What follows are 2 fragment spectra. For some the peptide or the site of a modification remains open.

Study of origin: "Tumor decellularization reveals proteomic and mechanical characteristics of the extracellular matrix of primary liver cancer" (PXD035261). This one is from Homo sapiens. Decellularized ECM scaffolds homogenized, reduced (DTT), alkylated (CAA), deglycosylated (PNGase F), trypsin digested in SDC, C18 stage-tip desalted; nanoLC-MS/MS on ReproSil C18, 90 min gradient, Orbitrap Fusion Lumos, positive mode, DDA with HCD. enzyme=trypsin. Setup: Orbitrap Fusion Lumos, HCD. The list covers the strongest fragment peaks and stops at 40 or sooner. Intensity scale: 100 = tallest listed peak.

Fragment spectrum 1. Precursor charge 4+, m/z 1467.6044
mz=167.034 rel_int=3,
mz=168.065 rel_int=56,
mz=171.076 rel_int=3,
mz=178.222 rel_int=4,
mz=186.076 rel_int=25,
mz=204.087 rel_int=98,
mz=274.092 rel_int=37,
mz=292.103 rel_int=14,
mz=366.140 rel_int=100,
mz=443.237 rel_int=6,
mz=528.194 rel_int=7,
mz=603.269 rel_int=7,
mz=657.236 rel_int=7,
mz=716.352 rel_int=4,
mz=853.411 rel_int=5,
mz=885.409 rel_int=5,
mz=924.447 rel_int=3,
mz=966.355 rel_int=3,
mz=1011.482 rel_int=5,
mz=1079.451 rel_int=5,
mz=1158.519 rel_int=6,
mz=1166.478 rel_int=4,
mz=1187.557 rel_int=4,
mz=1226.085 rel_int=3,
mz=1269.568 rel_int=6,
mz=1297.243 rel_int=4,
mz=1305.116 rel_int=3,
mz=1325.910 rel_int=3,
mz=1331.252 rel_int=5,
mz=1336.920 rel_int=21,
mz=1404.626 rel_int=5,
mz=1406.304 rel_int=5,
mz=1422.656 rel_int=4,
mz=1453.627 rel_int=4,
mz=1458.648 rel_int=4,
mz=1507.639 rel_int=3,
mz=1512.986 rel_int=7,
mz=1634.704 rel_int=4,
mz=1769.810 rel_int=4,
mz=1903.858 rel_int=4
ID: not identified
Measured neutral mass: 5866.388 Da

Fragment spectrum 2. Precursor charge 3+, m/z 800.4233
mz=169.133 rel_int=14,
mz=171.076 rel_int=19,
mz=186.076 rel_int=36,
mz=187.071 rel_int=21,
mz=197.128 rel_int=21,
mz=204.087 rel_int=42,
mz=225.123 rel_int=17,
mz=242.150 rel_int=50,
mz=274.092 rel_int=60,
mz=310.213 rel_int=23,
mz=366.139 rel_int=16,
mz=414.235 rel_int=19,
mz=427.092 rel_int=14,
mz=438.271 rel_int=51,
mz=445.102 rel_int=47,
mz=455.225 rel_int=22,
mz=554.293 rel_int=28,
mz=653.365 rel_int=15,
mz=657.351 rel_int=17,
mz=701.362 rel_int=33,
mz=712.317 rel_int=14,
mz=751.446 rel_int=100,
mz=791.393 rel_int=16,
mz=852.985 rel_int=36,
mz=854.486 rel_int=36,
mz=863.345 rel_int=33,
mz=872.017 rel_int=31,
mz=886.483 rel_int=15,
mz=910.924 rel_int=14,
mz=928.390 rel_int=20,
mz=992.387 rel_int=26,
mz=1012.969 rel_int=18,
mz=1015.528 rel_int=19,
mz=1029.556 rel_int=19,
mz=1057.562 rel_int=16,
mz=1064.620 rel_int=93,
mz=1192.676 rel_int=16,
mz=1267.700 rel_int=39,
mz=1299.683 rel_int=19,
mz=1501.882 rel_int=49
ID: no confident match
Measured neutral mass: 2398.248 Da